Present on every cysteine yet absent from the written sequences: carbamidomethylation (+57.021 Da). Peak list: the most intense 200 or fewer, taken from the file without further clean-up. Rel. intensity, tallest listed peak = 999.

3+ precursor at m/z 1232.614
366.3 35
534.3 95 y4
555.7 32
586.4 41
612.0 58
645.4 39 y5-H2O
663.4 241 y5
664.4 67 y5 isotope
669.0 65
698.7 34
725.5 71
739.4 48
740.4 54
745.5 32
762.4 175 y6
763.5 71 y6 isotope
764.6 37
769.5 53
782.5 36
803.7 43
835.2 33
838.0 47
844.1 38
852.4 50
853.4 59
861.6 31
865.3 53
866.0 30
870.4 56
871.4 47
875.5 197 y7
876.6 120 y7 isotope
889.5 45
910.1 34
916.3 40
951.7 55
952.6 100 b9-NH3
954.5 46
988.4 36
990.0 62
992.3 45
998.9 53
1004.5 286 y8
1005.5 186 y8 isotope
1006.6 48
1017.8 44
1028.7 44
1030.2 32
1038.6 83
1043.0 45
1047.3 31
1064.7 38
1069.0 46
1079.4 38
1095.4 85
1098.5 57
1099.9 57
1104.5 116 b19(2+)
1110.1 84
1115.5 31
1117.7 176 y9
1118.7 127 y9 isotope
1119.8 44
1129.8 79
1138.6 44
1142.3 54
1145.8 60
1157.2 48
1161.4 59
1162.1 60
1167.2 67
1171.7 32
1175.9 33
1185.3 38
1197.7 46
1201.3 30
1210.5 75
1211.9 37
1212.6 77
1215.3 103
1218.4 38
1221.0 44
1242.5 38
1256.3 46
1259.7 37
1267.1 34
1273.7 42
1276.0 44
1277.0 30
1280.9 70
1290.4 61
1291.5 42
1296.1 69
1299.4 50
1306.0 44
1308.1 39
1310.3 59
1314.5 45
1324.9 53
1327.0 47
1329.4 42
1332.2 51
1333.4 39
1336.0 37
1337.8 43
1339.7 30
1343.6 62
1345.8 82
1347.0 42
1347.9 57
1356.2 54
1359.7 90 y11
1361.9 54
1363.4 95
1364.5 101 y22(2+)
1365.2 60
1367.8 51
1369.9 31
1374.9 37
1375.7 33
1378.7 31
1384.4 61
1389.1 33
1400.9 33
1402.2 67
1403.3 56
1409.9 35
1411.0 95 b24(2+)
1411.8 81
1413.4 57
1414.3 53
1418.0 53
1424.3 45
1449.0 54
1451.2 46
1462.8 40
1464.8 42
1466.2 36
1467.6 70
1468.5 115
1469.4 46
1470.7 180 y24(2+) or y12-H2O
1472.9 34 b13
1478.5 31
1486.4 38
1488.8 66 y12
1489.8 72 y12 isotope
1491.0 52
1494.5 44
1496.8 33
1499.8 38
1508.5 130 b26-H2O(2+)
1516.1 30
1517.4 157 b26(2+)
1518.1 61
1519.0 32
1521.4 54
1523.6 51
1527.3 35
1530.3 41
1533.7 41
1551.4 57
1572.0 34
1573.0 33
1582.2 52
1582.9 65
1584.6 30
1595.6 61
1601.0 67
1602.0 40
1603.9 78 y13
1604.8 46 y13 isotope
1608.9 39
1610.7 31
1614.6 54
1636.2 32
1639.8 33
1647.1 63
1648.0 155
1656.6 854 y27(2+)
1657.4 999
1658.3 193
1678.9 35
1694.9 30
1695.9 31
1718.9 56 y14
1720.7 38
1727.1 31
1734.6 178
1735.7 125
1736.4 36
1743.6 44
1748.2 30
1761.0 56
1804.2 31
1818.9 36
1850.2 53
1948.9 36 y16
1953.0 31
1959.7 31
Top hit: QVGVPYIIVFLN(deam)KCDMVDDEELLELVEMEVR
Probability: 0.55
Other contenders: QVGVPYIIVFLNKCDMVDDEELLELVEMEVR isolated at M+1 (prob. 0.15); something unlisted (prob. 0.30)
Precursor neutral mass: 3694.820 Da

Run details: Proteins were proteolysed with trypsin. How were the spectra acquired? On LTQ Orbitrap Elite, using CID. Fragments were measured at unit resolution, so match them within 0.5 m/z.